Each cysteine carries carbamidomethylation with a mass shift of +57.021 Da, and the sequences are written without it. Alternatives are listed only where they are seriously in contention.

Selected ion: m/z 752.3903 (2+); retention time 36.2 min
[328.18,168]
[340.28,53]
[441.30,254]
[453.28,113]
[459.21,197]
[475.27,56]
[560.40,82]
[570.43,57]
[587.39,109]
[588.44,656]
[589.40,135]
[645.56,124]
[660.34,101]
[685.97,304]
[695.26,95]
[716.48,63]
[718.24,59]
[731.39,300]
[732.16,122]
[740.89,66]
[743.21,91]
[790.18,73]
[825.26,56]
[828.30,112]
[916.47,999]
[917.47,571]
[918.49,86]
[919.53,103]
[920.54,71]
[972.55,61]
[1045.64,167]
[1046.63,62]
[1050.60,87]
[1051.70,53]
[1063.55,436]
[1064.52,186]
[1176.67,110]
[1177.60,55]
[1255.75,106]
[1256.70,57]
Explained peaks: 459.21 -> y_4; 587.39 -> y_5 +K; 718.24 -> y_6 +M; 916.47 -> y_8 +PT; 1063.55 -> y_9 +F; 1176.67 -> y_10 +L; 645.56 -> y_11^2 +I; 695.26 -> y_12^2 +V; 328.18 -> b_3 +DVI; 441.30 -> b_4 +L; 588.44 -> b_5 +F; 1045.64 -> b_9; 1255.75 -> b_11 +PL; 570.43 -> b_5-H2O; 560.40 -> a_5; 685.97 -> b_12^2 or y_12-H2O^2; 743.21 -> prec-H2O^2; 589.40 -> b_5 isotope; 1046.63 -> b_9 isotope; 1064.52 -> y_9 isotope; 1177.60 -> y_10 isotope; 1256.70 -> b_11 isotope
Call: DVILFPTMKPLDD
Estimated confidence: almost certain
Mods: none
Calculated mass: 1502.7691 Da
Error: -2.0 ppm
Backbone bonds with an ion: 9 of 12
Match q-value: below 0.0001
Precursor neutral mass: 1502.766 Da
Residues whose order the peaks leave open: P6-T7, P10-L11

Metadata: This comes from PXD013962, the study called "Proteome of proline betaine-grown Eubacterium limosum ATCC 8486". The biological source of the sample is Eubacterium limosum. The sample: strain: ATCC 8486; material: cells; medium: defined medium with 50 mM proline betaine; treatment: growth substrate proline betaine. Digestion enzyme: trypsin. The instrument in this experiment was Orbitrap Fusion. Fragment masses are of low resolution, good to about 0.5 m/z.